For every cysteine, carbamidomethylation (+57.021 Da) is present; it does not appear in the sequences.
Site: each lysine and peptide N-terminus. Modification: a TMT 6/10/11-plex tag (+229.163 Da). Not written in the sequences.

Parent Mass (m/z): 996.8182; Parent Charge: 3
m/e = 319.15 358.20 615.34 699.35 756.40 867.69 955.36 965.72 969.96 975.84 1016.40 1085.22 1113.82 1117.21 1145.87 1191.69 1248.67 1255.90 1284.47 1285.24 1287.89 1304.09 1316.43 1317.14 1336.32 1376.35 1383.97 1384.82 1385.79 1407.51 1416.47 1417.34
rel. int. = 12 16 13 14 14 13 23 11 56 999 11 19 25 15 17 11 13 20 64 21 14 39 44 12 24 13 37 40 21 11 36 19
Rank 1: QGPSGSSGERGPP(ox)GPM(ox)GPPGLAGPPGESGR 0.15 or QGPSGSSGERGP(ox)P(ox)GPMGPPGLAGPPGESGR 0.05 or QGPSGSSGERGPP(ox)GP(ox)MGPPGLAGPPGESGR 0.05 or something else 0.75
The fragments leave the site open.
Measured neutral mass: 2987.433 Da
Marked peaks for the leading candidate:
- 1316.43: y29²⁺

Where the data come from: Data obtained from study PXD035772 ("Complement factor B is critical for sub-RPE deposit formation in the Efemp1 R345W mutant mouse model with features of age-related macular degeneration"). Organism of origin: Mus musculus. Proteolysis was carried out with trypsin. MS/MS on Orbitrap Fusion Lumos, fragmentation by CID. Fragment tolerance: 0.5 m/z.